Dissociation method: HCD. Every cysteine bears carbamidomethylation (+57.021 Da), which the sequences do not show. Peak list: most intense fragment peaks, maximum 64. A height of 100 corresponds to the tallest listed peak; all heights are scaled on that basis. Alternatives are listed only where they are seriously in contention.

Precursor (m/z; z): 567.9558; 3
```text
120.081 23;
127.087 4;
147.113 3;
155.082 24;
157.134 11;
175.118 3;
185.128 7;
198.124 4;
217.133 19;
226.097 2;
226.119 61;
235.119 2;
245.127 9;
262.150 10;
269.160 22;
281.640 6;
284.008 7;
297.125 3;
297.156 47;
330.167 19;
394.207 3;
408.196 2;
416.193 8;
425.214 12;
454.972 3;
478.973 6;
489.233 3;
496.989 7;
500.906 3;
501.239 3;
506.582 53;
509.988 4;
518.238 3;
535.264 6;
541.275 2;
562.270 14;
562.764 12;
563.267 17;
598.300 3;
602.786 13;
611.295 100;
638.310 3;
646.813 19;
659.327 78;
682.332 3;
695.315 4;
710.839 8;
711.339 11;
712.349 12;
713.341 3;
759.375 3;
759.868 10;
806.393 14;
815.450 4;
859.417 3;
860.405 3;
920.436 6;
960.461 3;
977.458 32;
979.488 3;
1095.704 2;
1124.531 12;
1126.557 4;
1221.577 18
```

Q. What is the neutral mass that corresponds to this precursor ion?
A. 1700.846 Da, obtained as 3 × (m/z − 1.00728).

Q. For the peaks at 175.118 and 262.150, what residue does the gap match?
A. A residue mass of 87.032, that of serine (S), matches the observed gap of 87.032.

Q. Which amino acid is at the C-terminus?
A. The residue is arginine (R).

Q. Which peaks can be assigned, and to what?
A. y1 +R = 175.118 | y2 +S = 262.150 | y3 +Y = 425.214 | y4 +H = 562.270 | y4++ = 281.640 | y5 +P = 659.327 | y5++ = 330.167 | y6 +F = 806.393 | y7 +N = 920.436 | y8 +G = 977.458 | y8++ = 489.233 | y9 +F = 1124.531 | y9++ = 562.764 | y10 +P = 1221.577 | y10++ = 611.295 | y11++ +A = 646.813 | y12++ +A = 682.332 | y13++ +G = 710.839 | y14++ +P = 759.375 | y14+++ = 506.582 | b2 +LA = 185.128 | y2-NH3 = 245.127 | y10-NH3++ = 602.786 | b14-NH3++ = 712.349 | a2 = 157.134 | internal PG-CO = 127.087 | internal PG = 155.082 | internal APG = 226.119 | internal PH = 235.119 | internal APGA = 297.156 | internal PGAAP = 394.207 | internal PFGN = 416.193 | internal PGAAPF = 541.275 | imm(F) = 120.081 | y13++ 13C = 711.339

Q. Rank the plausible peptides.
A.
* LAPGAAPFGNFPHYSR	99%